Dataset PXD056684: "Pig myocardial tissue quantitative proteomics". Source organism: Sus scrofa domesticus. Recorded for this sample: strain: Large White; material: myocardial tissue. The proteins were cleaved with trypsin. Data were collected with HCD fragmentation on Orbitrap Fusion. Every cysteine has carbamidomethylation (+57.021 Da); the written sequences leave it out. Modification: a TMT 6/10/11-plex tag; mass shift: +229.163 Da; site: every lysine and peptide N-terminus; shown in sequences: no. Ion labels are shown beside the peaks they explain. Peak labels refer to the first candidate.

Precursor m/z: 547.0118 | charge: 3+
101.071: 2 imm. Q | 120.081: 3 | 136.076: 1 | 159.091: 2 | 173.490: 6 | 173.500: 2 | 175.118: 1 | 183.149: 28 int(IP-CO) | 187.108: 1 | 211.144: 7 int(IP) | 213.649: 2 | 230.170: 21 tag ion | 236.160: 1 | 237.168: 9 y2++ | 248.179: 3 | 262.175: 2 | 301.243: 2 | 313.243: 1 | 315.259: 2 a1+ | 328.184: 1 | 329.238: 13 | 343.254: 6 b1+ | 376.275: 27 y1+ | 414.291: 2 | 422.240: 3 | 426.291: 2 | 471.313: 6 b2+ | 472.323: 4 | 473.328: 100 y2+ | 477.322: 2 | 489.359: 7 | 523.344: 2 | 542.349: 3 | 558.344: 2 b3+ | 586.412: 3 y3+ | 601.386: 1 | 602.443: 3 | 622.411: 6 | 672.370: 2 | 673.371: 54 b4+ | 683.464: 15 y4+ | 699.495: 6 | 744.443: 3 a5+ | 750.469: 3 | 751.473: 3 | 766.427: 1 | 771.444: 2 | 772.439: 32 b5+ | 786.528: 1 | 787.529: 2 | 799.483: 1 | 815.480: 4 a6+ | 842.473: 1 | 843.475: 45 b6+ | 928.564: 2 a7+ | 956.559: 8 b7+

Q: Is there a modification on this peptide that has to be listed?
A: No, there is none to report.

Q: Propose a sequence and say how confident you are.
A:
#1 LQSDVAIPIPK (99%)
Probable second peptide in the scan: VPPVQVSPLIK (3+), giving b2+ 426.291, y2+ 489.359, b3+ 523.344, y3+ 602.443, b4+ 622.411, y4+ 699.495, b5+ 750.469, y5+ 786.528